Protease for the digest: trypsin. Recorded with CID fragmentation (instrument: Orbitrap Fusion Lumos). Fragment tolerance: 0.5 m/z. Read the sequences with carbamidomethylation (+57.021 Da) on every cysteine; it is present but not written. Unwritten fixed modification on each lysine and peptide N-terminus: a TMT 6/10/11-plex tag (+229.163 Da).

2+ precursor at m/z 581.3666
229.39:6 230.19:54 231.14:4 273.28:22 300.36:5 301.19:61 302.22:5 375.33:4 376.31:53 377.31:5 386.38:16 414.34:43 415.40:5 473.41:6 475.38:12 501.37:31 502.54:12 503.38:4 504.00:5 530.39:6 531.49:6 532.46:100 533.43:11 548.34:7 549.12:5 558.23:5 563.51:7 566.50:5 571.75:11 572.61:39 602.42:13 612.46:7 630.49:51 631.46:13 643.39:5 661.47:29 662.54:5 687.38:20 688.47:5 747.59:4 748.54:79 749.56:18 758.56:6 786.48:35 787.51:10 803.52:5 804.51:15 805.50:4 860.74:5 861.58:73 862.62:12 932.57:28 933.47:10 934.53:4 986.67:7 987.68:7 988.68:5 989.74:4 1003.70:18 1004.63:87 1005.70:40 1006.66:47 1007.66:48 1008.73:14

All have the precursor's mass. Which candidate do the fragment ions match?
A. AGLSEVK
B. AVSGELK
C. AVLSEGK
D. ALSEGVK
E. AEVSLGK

Answer: D

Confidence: almost certain, 99%
Peak identities: {"y1 +K": 376.31, "y2 +V": 475.38, "y3 +G": 532.46, "y4 +E": 661.47, "y5 +S": 748.54, "y6 +L": 861.58, "b1 +A": 301.19, "b2 +L": 414.34, "b3 +S": 501.37, "b4 +E": 630.49, "b5 +G": 687.38, "b6 +V": 786.48, "y4-H2O": 643.39, "b4-H2O": 612.46, "a1": 273.28, "a2": 386.38, "a3": 473.41, "a4": 602.42, "a6": 758.56, "precursor-H2O(2+)": 572.61, "y1 isotope": 377.31, "b2 isotope": 415.40, "b3 isotope": 502.54, "y3 isotope": 533.43, "b4 isotope": 631.46, "y4 isotope": 662.54, "b5 isotope": 688.47, "y5 isotope": 749.56, "b6 isotope": 787.51, "y6 isotope": 862.62}